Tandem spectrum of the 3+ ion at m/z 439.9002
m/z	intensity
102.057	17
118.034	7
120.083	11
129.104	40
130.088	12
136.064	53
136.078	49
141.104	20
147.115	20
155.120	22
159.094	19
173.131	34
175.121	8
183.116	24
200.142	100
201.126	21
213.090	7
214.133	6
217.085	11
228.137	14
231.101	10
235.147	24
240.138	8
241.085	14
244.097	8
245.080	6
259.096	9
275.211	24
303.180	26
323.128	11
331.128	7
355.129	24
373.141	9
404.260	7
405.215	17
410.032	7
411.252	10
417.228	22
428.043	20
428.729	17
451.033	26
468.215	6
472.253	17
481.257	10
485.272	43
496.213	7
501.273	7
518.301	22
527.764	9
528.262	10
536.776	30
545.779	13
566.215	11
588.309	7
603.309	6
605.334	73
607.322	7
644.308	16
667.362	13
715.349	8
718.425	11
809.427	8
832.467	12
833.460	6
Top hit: NIEENISNEKK
Confidence: near certain, 99%
PTMs: none
Calculated monoisotopic mass: 1316.6572 Da
Precursor mass error: +16.3 ppm
Matched intensity: 42%
Bond coverage: 9 of 10
Observed mass: 1316.679 Da
Annotation: 102.057 E immonium | 129.104 y1-H2O | 130.088 y1-NH3 | 147.115 y1 | 200.142 a2 | 228.137 b2 | 275.211 y2 | 331.128 SNE internal | 355.129 EEN-H2O internal | 373.141 EEN internal | 404.260 y3 | 468.215 b4-H2O | 472.253 y8-H2O++ | 481.257 y8++ | 501.273 y4-NH3 | 518.301 y4 | 536.776 y9-H2O++ | 545.779 y9++ | 588.309 y5-NH3 | 605.334 y5 | 718.425 y6 | 832.467 y7

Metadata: Conditions of this sample: material: bacterial cells; medium: meat simulation medium; time: exponential growth phase. enzyme=trypsin. The peptide ions were fragmented by HCD; the mass spectrometer was Q Exactive HF-X.